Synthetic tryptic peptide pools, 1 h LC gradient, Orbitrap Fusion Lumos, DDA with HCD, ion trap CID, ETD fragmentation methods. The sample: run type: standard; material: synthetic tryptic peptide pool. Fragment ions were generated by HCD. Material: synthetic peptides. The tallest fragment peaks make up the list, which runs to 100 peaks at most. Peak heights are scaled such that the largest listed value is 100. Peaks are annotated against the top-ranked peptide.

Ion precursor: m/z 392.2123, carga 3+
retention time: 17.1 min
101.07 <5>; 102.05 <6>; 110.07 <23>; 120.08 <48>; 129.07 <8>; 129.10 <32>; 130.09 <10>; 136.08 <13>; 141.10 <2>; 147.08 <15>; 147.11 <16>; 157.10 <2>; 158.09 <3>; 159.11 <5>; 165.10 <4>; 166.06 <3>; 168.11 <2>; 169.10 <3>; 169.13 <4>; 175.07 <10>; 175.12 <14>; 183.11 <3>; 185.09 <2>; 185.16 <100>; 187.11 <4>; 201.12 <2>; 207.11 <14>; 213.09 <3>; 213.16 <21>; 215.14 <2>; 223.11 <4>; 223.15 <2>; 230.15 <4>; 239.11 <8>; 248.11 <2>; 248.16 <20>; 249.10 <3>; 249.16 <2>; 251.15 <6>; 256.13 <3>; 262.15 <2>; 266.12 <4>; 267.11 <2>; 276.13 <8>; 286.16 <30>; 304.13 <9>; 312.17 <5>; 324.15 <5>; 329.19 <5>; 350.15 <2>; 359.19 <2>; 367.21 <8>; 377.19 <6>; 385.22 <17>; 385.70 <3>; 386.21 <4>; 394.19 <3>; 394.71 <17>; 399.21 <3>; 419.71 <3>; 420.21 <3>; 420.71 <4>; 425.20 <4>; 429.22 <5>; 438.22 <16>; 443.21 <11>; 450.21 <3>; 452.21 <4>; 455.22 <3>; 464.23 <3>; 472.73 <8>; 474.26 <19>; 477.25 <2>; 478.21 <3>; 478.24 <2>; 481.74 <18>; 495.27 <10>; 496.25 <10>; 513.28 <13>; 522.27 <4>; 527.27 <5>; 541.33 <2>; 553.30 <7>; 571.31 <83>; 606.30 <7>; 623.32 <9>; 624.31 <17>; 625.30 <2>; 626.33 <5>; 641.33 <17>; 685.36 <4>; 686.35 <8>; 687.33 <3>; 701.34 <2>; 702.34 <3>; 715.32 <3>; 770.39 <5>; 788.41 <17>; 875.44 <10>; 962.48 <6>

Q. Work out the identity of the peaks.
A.
* 147.11 = y1
* 248.16 = y2
* 385.22 = y3
* 513.28 = y4
* 641.33 = y5
* 788.41 = y6
* 394.71 = y6^2
* 875.44 = y7
* 438.22 = y7^2
* 962.48 = y8
* 481.74 = y8^2
* 213.16 = b2
* 129.10 = y1-H2O
* 130.09 = y1-NH3
* 230.15 = y2-H2O
* 367.21 = y3-H2O
* 495.27 = y4-H2O
* 496.25 = y4-NH3
* 623.32 = y5-H2O
* 624.31 = y5-NH3
* 312.17 = y5-H2O^2
* 770.39 = y6-H2O
* 385.70 = y6-H2O^2
* 429.22 = y7-H2O^2
* 472.73 = y8-H2O^2
* 522.27 = y9-H2O^2
* 185.16 = a2
* 386.21 = p-H2O^3
* 147.08 = internal SS-CO
* 159.11 = internal VS-CO
* 169.10 = internal VS-H2O
* 175.07 = internal SS
* 187.11 = internal VS
* 239.11 = internal HT
* 266.12 = internal QH
* 276.13 = internal FQ
* 394.19 = internal QQH
* 101.07 = imm(Q)
* 110.07 = imm(H)
* 120.08 = imm(F)
* 249.16 = y2 13C
* 625.30 = y5-NH3 13C

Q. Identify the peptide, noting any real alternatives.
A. LVSSFQQHTK
Confidence in the match: very strong

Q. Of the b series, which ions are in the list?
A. b2.

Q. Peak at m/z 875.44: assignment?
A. The ion y7 accounts for m/z 875.44: the last 7 residues (SFQQHTK), charge 1+.

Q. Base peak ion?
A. The peak at m/z 185.16 is a2: the first 2 residues (LV), charge 1+, minus CO.

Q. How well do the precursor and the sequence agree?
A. The computed m/z is 392.2120; the error is therefore +0.7 ppm.